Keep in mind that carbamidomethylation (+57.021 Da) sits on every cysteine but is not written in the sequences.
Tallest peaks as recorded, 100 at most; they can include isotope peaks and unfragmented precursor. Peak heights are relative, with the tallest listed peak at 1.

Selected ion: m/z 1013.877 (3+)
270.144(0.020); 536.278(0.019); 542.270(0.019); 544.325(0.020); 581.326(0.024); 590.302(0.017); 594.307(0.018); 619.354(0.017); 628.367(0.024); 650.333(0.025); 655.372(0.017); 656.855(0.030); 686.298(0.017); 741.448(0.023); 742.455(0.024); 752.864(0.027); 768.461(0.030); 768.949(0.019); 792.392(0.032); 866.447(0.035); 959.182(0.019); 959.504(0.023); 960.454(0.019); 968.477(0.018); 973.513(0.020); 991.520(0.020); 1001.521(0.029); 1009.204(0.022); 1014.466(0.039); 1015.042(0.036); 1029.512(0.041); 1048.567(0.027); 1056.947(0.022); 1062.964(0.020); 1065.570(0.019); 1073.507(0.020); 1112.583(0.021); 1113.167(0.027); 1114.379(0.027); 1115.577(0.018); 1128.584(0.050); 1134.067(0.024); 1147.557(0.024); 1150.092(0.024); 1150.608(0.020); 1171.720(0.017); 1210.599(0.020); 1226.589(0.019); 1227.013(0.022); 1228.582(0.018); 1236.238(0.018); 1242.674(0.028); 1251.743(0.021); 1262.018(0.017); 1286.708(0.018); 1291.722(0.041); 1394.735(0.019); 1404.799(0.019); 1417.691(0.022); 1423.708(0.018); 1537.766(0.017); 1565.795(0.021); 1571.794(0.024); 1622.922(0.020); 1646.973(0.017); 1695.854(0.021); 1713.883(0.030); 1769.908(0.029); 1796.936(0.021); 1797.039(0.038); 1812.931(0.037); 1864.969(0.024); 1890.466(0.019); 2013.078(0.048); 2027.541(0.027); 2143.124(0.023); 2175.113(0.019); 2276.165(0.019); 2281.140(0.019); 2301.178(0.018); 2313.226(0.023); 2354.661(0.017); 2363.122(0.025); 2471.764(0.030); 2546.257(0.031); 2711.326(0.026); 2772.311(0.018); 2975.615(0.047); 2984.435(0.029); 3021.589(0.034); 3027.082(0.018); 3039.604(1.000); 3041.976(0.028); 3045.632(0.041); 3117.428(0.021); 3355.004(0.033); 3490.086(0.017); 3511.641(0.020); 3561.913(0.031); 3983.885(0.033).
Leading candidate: KGELSIIPQEITLLSPCLHM(+15.99)LPHLHF
Estimated confidence: moderate
Competing matches: n/a
Assigned peaks:
- 3039.604: parent
- 1291.722: b12-H2O
- 768.461: b14^2
- 752.864: y12^2
- 650.333: y5
- 628.367: b6
- 1150.092: y19^2
- 741.448: b7
- 1417.691: y11
- 1622.922: b15
- 1404.799: b13-H2O
- 1065.570: b19^2
- 2281.140: y19-H2O
- 655.372: b12^2

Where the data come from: In terms of species, the sample is from Mus musculus. Proximity-biotinylated lysates (1 mg) digested with LysC/trypsin; biotinylated peptides enriched with anti-biotin antibody beads; C18 Stage tips; nanoElute C18 90 min gradient; timsTOF Pro positive mode PASEF. Sample details: treatment: proximity-dependent biotinylation of Lima1 interactors; extract: anti-biotin antibody enrichment of biotinylated peptides. The enzyme used for digestion was trypsin. Instrument = timsTOF Pro. Charge deconvolution was applied to those fragments whose charge was readable.